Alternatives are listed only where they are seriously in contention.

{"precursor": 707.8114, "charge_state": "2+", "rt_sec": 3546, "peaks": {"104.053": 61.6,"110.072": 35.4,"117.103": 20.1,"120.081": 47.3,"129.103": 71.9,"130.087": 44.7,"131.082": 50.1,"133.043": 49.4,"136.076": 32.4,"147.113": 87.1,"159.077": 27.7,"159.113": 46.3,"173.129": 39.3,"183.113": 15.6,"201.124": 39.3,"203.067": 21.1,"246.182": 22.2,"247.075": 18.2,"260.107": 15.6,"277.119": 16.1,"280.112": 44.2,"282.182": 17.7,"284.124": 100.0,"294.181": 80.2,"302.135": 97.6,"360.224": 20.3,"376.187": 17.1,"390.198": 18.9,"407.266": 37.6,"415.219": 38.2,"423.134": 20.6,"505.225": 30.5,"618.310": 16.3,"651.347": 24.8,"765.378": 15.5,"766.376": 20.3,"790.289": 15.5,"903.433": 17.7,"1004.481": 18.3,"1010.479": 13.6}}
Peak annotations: {"104.053": "imm M", "120.081": "imm F", "129.103": "y1-H2O", "130.087": "y1-NH3", "131.082": "a2", "147.113": "y1", "159.077": "b2", "376.187": "internal-FID", "390.198": "y3", "505.225": "y4", "618.310": "y5", "765.378": "y6", "1010.479": "y9"}
Peptide call: SAMDSGTFIDNEK
Probability: 99%
Matched intensity: 35%
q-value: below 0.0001
Residues whose order the peaks leave open: S1-A2, M3-D4, S5-T7, N11-E12
Further peaks fit a co-eluting peptide: LSVC[Carbamidomethyl]FDTC[Carbamidomethyl]HTHDAGYNVK, 3+, precursor 708.65. Ions: b2 201.124, y2 246.182, y3 360.224, y6 651.347, y7 766.376, y8 903.433, y9 1004.481

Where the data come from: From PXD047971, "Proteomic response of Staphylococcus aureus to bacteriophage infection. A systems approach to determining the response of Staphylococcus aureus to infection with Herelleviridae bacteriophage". The biological material was derived from Staphylococcus aureus. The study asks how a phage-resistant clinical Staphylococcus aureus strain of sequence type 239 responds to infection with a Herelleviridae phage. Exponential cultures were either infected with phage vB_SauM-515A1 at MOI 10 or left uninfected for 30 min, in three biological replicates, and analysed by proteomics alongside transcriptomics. Recorded for this sample: strain: SA191REV (sequence type 239); material: cells; medium: LB. Proteolysis: trypsin. Which instrument? Q Exactive HF.